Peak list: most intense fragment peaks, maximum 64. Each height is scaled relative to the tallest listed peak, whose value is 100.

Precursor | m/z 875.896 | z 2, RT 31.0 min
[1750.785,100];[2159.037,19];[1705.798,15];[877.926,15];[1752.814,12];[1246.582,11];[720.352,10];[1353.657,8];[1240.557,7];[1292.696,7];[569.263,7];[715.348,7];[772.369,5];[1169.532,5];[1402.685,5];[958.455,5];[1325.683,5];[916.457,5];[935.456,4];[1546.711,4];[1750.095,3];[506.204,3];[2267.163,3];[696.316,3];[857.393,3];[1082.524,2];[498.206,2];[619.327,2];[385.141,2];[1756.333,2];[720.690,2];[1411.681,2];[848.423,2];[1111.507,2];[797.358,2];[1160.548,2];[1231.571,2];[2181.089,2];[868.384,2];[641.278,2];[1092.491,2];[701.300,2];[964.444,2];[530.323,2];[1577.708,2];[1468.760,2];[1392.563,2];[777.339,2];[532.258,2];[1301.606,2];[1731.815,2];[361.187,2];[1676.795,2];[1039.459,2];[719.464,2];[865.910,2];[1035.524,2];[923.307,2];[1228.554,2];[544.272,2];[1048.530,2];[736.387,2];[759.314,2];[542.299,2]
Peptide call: GFWDYFSQTSGDKGR
ID confidence: good
Next best: none found
Mods: none
Molecular formula: C79H107N21O25
Theoretical neutral mass: 1749.7747 Da
Bonds covered: 4 of 14
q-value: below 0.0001
Source protein: Apolipoprotein A-V (APOA5, Q6Q788)
Taxon: Homo sapiens
Neutral mass: 1749.777 Da
Order taken from the database: G1-D4, Q8-R15
Explained peaks: b4 506.204 | y8 848.423 | y9 935.456 | y10 1082.524 | y11-NH3 1228.554 | precursor 1750.785

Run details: Biological source: Homo sapiens. Cleavage enzyme: trypsin. Acquired on maXis.